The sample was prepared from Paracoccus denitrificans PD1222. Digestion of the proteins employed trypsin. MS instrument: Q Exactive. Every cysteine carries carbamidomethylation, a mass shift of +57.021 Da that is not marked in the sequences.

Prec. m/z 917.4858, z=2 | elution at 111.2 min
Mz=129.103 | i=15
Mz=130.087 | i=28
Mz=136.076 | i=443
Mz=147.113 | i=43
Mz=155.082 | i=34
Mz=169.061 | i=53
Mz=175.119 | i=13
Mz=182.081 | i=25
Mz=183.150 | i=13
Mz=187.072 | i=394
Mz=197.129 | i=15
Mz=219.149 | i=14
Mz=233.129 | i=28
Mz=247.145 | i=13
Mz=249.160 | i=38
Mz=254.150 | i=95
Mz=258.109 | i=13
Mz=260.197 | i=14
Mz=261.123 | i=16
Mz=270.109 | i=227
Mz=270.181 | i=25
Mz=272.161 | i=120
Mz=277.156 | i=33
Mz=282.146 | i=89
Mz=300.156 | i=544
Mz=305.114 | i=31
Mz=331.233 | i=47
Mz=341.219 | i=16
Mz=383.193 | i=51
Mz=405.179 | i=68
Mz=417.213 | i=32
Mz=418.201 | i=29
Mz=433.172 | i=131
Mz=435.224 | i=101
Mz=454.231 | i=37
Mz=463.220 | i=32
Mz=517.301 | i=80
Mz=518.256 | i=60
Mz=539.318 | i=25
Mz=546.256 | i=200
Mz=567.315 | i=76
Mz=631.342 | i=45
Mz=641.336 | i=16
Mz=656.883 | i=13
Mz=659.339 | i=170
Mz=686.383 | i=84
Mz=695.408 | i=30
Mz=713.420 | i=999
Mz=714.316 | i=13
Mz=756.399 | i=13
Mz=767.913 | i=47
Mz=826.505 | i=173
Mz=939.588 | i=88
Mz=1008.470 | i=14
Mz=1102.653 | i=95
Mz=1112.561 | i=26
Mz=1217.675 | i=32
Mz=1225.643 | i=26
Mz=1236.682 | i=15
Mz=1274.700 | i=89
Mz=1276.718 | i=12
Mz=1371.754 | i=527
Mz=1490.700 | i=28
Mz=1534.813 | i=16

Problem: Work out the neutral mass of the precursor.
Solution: The calculation (m/z − 1.00728) × 2 returns 1832.957 Da.

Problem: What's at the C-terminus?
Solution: Lysine, i.e. K.

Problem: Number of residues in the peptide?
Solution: Its length is 17 residues.

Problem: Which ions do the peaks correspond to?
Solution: 147.113 = y1; 260.197 = y2; 331.233 = y3; 517.301 = y5; 713.420 = y7; 826.505 = y8; 939.588 = y9; 1102.653 = y10; 1217.675 = y11; 1274.700 = y12; 1371.754 = y13; 686.383 = y13^2; 1534.813 = y14; 767.913 = y14^2; 187.072 = b2; 300.156 = b3; 463.220 = b4; 1008.470 = b9; 129.103 = y1-18; 130.087 = y1-17; 695.408 = y7-18; 169.061 = b2-18; 282.146 = b3-18; 714.316 = b7-18; 272.161 = a3; 435.224 = a4; 155.082 = int(PG); 197.129 = int(PV); 233.129 = int(YP-28); 249.160 = int(LY-28); 254.150 = int(PVG); 258.109 = int(GEA); 261.123 = int(YP); 270.109 = int(PGD); 277.156 = int(LY); 383.193 = int(PVGE); 433.172 = int(YPGD); 454.231 = int(PVGEA); 546.256 = int(PGDYL); 567.315 = int(PVGEAL); 659.339 = int(PGDYLI); 136.076 = imm. Y

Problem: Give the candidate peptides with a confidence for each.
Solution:
1) EGLYPGDYLIPVGEALK (confident, 99%)

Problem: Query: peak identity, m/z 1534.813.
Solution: The ion at m/z 1534.813 is y14, corresponding to the last 14 residues (YPGDYLIPVGEALK), charge 1+.

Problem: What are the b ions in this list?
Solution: b2, b3, b4 and b9.

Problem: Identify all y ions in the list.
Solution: y1, y2, y3, y5, y7, y8, y9, y10, y11, y12, y13 and y14.

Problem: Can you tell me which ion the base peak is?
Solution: m/z 713.420 is assigned as y7, that is, the last 7 residues (PVGEALK), charge 1+.